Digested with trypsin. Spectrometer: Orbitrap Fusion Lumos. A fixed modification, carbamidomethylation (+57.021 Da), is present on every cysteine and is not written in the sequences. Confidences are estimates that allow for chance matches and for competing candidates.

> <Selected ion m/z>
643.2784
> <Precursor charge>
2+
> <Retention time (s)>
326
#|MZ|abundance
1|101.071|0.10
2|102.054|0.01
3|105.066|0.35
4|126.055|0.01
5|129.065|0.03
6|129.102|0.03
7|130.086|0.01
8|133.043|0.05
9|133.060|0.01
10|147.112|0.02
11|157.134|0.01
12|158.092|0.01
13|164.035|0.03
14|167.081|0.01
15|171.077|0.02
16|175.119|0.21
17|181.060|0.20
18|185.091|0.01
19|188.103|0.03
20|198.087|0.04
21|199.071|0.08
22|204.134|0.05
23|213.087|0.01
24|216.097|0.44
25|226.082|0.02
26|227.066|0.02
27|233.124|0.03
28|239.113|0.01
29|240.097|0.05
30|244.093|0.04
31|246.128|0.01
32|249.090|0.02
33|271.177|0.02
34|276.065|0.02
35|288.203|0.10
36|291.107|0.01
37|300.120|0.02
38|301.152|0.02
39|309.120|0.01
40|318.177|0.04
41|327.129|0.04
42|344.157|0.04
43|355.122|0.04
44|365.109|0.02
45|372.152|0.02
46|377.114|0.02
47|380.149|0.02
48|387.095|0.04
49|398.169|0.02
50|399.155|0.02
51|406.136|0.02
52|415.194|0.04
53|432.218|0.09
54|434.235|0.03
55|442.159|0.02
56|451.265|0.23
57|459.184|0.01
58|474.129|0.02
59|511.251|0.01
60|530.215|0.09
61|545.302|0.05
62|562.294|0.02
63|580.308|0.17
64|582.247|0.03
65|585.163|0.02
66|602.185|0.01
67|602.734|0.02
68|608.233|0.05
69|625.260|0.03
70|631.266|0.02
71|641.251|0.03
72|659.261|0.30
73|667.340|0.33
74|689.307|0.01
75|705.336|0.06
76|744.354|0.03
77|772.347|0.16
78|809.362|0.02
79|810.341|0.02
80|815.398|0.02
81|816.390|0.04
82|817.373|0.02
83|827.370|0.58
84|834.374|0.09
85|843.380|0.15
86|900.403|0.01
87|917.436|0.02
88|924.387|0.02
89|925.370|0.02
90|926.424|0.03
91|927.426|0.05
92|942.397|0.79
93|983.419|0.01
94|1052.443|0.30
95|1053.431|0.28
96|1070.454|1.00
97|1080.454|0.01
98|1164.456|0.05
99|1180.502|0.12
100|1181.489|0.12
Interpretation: SQQDCSEYLR - confident
Intensity explained: 66%
Fragment ions:
imm. Q	101.071
imm. E	102.054
imm. C(cam)	133.043
y1-NH3	158.092
y1	175.119
a2	188.103
b2-H2O	198.087
b2-NH3	199.071
b2	216.097
int QD	244.093
y2-NH3	271.177
int DC	276.065
y2	288.203
b3-NH3	327.129
b3	344.157
int QQD	372.152
int CSE	377.114
y3-NH3	434.235
b4-NH3	442.159
y3	451.265
b4	459.184
y4-H2O	562.294
y4	580.308
b5-NH3	602.185
y5	667.340
y6-H2O	809.362
y6-NH3	810.341
y6	827.370
y7-H2O	924.387
y7-NH3	925.370
y7	942.397
y8-H2O	1052.443
y8-NH3	1053.431
y8	1070.454
y9-H2O	1180.502
y9-NH3	1181.489